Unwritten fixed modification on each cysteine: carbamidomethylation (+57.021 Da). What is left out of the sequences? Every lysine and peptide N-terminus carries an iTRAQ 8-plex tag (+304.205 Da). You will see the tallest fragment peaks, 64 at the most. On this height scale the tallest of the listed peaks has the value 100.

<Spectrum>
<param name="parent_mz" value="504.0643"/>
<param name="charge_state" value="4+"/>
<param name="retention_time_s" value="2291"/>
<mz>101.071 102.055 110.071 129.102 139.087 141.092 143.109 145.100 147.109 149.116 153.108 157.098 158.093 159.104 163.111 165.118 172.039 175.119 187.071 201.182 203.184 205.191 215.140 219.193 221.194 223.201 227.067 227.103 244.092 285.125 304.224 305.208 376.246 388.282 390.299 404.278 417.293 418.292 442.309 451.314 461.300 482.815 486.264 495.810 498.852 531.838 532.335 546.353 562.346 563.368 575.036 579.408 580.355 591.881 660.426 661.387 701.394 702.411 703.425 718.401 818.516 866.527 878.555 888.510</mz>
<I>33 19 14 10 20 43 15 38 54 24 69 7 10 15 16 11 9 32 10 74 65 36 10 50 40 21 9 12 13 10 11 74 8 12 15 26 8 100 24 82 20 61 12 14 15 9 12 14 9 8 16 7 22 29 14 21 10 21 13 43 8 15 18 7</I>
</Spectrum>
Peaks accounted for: 451.314 y1, 442.309 y2^2, 498.852 y3^2, 563.368 y4^2, 591.881 y5^2, 418.292 b1, 546.353 b2, 661.387 b3, 718.401 b4, 888.510 b6, 390.299 a1, 101.071 imm(Q), 102.055 imm(E), 305.208 intact tag
Candidates, best first: {"IQDGLGELKK": "99%"}
Modified residues: only the fixed ones; Calculated monoisotopic mass: 2012.2398 Da; Cleavages seen: 9 of 9; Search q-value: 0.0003; From protein: Cullin-1 (CUL1, A0A452G4S8); Protein positions: 329-338; Protein's organism: Capra hircus; Observed mass: 2012.228 Da; Order not fixed by the main ion series: none

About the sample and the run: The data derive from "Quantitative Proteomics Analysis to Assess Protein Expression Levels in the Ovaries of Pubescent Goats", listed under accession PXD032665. Taxon: Capra hircus. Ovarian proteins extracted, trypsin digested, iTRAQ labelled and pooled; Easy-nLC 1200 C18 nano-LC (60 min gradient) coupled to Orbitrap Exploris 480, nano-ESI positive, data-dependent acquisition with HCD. Recorded for this sample: strain: Anhui white goat; material: ovary; itraq mix: prepubertal and pubertal ovaries. The digesting enzyme was trypsin.